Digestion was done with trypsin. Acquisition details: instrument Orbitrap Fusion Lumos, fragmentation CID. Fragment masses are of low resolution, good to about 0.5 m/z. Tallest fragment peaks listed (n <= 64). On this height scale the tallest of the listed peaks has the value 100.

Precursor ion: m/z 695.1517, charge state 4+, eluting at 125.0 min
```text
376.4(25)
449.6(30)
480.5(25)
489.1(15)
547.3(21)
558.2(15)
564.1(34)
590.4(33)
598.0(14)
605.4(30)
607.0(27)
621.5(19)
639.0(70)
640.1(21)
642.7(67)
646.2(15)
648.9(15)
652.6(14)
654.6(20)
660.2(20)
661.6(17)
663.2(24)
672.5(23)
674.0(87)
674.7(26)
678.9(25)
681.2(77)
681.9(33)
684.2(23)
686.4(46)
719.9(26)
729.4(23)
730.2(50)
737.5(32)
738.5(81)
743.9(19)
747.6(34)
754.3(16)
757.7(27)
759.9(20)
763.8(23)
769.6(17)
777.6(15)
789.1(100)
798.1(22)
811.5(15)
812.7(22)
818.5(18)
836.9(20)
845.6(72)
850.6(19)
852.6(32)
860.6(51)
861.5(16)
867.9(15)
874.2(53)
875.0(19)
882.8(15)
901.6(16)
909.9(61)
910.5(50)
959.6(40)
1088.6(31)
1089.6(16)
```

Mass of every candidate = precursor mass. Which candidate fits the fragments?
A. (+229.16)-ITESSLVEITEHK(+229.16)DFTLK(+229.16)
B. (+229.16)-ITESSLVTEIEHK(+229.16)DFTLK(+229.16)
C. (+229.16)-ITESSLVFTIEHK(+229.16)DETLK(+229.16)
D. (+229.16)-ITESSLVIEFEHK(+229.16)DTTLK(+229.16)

A - (+229.16)-ITESSLVEITEHK(+229.16)DFTLK(+229.16). The number of matched b and y ions is 25 for A, 21 for B, 18 for C and 14 for D.

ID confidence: 99%
Interpreted peaks: 789.1: y9 2+, 674.0: y7 2+, 738.5: y8 2+, 681.2: b14 3+, 845.6: y10 2+, 909.9: y11 2+, 860.6: b6, 959.6: y12 2+ or b7, 564.1: y10 3+, 747.6: b5, 590.4: y3, 852.6: y5, 737.5: y4, 1088.6: b8, 376.4: y1, 729.4: b5-H2O, 1089.6: b8 iso1, 861.5: b6 iso1